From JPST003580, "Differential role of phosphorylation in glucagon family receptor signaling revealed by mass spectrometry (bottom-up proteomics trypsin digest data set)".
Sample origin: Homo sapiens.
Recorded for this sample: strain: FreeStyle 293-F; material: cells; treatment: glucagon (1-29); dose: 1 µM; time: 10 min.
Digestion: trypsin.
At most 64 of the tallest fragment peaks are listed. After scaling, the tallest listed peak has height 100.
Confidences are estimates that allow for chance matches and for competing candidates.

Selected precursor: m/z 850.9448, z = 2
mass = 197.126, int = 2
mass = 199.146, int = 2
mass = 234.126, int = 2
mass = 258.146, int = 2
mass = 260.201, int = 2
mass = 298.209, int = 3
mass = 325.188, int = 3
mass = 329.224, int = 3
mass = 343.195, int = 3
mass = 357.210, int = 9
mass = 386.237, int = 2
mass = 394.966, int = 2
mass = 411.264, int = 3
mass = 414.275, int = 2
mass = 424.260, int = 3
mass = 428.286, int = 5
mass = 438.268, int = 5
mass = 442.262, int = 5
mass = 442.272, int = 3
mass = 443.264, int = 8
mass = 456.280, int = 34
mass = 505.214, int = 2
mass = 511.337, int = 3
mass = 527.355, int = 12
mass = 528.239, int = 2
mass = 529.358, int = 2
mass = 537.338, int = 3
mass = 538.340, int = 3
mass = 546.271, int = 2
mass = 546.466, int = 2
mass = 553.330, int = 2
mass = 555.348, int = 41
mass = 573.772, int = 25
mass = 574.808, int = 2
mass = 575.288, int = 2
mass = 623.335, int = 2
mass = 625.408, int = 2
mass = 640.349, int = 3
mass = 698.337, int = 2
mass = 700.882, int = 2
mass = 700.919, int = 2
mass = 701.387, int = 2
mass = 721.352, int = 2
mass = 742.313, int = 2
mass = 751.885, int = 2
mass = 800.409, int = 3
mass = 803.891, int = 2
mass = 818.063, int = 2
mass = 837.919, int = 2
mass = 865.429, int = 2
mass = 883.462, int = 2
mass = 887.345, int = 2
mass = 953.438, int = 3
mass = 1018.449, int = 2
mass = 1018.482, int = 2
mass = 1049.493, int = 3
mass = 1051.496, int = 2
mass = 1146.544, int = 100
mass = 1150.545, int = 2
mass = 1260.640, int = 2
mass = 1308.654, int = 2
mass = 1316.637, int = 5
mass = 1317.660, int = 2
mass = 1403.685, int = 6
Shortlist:
* VVVSGLPPSGSW(diox)QDLK (confidence 80%)
Observed mass: 1699.875 Da
Ions assigned: 260.201 y2, 721.352 y5, 1049.493 y9, 1146.544 y10, 573.772 y10++, 1316.637 y12, 1403.685 y13, 751.885 y14++, 199.146 b2, 298.209 b3, 442.262 b5, 555.348 b6, 357.210 y3-H2O, 424.260 b5-H2O, 537.338 b6-H2O, 1308.654 b13-H2O, 414.275 a5, 527.355 a6, 258.146 SGL internal, 343.195 VVSG internal